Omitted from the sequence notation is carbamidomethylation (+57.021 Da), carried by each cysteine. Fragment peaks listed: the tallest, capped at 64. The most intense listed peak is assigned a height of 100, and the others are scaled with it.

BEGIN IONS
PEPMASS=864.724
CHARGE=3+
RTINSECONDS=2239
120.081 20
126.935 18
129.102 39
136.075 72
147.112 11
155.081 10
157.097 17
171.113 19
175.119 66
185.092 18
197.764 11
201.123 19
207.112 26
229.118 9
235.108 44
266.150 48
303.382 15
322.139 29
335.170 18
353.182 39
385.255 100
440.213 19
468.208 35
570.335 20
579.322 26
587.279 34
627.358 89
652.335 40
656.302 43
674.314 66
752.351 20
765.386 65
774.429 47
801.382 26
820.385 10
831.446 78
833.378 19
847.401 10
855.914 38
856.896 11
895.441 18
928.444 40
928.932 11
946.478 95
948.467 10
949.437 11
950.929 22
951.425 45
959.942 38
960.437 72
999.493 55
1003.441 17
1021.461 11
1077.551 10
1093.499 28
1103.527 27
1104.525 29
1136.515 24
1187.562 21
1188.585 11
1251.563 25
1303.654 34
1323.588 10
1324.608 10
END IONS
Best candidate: YASPPASPGPTDEAGTM[Oxidation]N[Deamidated]GFGGQPIR (98%)
Formula: C111H166N30O40S
Matched intensity: 62%
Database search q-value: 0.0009
Observed mass: 2591.150 Da
Annotation: y3 (385.255), y9 (946.478), y6 (627.358), y8 (831.446), imm. Y (136.075), y19(2+) iso1 (960.437), b7 (674.314), y1 (175.119), int PPA (266.150), y7 (774.429), y19-NH3(2+) (951.425), b2 (235.108), b7-H2O (656.302), int ASPP (353.182), y19(2+) (959.942), int PGPTD (468.208), b6 (587.279), b3 (322.139), y10 (1093.499), a2 (207.112), y12 (1251.563), y19-H2O(2+) (950.929), imm. F (120.081), y5 (570.335), int SP (185.092), y20(2+) (1003.441), int SP-CO (157.097), b14-H2O (1323.588), int PG (155.081)

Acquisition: Digested with trypsin. Ion dissociation was performed by HCD.